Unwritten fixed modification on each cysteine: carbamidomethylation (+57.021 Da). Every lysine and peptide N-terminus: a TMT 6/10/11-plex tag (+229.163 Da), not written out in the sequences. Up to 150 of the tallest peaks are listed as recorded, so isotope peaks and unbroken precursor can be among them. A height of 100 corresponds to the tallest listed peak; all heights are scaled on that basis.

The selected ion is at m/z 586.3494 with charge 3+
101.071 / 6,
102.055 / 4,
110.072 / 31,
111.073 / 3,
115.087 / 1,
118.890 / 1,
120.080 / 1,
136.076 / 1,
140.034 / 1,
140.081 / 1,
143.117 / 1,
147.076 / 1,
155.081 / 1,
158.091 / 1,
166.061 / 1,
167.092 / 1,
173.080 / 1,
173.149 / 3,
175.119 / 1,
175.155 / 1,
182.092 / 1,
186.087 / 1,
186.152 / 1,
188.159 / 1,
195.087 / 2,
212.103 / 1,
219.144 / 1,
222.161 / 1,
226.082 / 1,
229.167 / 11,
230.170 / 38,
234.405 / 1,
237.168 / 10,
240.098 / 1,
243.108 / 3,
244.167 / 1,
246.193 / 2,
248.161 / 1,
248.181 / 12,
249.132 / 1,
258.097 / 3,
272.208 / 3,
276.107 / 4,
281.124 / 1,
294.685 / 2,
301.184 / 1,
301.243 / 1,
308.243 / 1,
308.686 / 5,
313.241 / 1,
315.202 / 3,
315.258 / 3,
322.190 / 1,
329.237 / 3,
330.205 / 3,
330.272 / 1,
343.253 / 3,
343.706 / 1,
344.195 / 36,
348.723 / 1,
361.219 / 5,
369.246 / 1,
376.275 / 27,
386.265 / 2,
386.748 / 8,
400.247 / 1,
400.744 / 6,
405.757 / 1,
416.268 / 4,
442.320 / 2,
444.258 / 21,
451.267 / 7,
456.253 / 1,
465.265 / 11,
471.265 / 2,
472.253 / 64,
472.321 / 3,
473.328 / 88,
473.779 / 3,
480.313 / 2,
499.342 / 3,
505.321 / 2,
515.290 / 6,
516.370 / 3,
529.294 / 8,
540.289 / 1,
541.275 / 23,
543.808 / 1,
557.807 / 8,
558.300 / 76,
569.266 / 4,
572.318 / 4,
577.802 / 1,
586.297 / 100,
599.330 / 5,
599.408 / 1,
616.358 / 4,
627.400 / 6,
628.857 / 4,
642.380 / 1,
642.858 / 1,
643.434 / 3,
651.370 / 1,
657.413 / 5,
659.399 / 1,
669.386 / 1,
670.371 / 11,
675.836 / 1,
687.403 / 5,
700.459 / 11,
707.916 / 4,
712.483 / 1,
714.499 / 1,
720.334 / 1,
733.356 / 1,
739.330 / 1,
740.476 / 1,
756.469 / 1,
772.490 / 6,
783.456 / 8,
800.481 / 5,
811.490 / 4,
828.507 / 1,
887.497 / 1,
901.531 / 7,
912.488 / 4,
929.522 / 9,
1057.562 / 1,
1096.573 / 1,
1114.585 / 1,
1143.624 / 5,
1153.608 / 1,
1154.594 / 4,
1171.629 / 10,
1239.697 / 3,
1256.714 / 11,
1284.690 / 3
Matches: {"RTEALEQGGLPK": "99%"}
PTMs: only the fixed ones; Molecular formula: C71[13C]8H135N19[15N]2O23; Error: +0.8 ppm; Matched intensity: 39%; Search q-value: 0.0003; Source protein: Cyclin-dependent kinase 7 (CDK7, P50613); Position in protein: 331-342; Measured neutral mass: 1756.026 Da
Fragment annotation:
mz,ion
101.071,imm. Q
102.055,imm. E
230.170,intact tag
237.168,y2(2+)
243.108,int QGG
244.167,b2(2+)
308.686,b3(2+)
376.275,y1
386.265,b1
400.744,b5(2+)
456.253,b6-H2O(2+)
465.265,b6(2+)
473.328,y2
529.294,b7(2+)
557.807,b8(2+)
577.802,b9-NH3(2+)
599.330,b3-NH3
616.358,b3
642.858,b10(2+)
643.434,y4
659.399,a4
669.386,b4-H2O
670.371,b4-NH3
687.403,b4
700.459,y5
772.490,a5
783.456,b5-NH3
800.481,b5
811.490,y6-NH3
828.507,y6
901.531,a6
912.488,b6-NH3
929.522,b6
1057.562,b7
1096.573,b8-H2O
1114.585,b8
1143.624,a9
1153.608,b9-H2O
1154.594,b9-NH3
1171.629,b9
1256.714,a10
1284.690,b10

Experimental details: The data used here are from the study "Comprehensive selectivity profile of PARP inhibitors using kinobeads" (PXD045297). organism=Homo sapiens. The proteins underwent trypsin digestion.